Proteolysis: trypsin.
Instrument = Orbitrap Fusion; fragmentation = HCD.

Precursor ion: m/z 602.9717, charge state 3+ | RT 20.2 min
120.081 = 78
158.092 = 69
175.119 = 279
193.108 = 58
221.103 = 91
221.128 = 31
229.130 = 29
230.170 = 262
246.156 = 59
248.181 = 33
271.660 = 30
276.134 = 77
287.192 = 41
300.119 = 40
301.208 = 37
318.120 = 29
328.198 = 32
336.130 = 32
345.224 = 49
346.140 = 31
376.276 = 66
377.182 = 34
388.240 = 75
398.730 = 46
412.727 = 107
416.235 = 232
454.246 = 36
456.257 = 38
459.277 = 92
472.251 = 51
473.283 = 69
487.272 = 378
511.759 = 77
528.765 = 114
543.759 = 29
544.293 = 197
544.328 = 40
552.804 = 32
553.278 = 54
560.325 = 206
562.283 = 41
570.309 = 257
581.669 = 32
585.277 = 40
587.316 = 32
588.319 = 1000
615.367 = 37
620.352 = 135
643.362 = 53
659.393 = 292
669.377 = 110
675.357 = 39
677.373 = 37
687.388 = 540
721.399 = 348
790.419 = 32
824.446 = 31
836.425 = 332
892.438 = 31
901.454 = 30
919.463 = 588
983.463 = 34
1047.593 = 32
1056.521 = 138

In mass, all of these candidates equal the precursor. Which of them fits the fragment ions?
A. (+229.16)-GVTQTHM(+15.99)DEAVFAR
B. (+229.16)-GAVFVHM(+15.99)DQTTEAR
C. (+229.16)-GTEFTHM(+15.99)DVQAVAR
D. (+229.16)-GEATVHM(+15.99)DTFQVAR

Candidate D, (+229.16)-GEATVHM(+15.99)DTFQVAR.

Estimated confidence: firm, 99%
Peak identities: 120.081 F immonium; 158.092 y1-NH3; 175.119 y1; 229.130 y2-NH3; 230.170 tag ion; 246.156 y2; 276.134 internal-FQ; 287.192 b1; 328.198 y3-NH3; 345.224 y3; 377.182 internal-TFQ; 388.240 a2; 412.727 b6++; 416.235 b2; 456.257 y4-NH3; 459.277 a3; 473.283 y4; 487.272 b3; 543.759 b8++; 560.325 a4; 570.309 b4-H2O; 585.277 b9-H2O++; 588.319 b4; 620.352 y5; 659.393 a5; 669.377 b5-H2O; 687.388 b5; 721.399 y6; 824.446 b6; 836.425 y7; 919.463 y8-CH4SO; 983.463 y8; 1056.521 y9-CH4SO